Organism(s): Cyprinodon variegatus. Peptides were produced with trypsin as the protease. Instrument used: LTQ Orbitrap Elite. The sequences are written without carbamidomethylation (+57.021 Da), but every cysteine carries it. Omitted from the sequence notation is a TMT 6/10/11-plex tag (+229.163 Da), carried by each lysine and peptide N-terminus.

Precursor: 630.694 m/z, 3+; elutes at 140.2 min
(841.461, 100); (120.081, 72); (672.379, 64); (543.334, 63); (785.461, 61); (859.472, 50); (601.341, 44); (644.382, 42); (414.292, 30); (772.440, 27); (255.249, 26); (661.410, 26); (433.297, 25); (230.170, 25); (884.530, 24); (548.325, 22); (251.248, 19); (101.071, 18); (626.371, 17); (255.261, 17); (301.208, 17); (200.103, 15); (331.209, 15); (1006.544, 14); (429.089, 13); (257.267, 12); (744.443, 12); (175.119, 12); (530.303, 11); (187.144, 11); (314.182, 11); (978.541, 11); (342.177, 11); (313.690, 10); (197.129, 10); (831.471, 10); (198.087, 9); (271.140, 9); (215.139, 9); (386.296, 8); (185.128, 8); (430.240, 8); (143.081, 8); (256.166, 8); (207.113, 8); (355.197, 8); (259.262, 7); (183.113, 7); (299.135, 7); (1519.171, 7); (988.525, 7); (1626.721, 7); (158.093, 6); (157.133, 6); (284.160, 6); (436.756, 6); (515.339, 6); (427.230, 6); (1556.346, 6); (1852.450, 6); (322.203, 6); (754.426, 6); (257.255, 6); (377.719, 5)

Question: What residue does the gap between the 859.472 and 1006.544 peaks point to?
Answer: The residue mass of phenylalanine (F) is 147.068, which matches the gap of 147.072.

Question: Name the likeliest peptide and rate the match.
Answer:
  AIETQSFVLAAAQVGR (prob. 99%)

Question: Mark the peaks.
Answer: b6-H2O 841.46; immonium F 120.08; y7 672.38; b3 543.33; y8 785.46; b6 859.47; y6 601.34; b4 644.38; b2 414.29; b5 772.44; whole tag 230.17; y9 884.53; immonium Q 101.07; b4-H2O 626.37; b1 301.21; internal-AQ 200.10; y3 331.21; b7 1006.54; a5 744.44; y1 175.12; y5 530.30; y3-NH3 314.18; a7 978.54; internal-AAAQ 342.18; internal-AAQ 271.14; a2 386.30; internal-LA 185.13; internal-AA 143.08; internal-LAA 256.17; b7-H2O 988.53; y1-NH3 158.09; internal-LA-CO 157.13; a3 515.34; b5-H2O 754.43

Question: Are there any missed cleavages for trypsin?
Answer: Zero.

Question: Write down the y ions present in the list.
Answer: y1, y3, y5, y6, y7, y8 and y9.

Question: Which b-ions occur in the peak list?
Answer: b1, b2, b3, b4, b5, b6 and b7.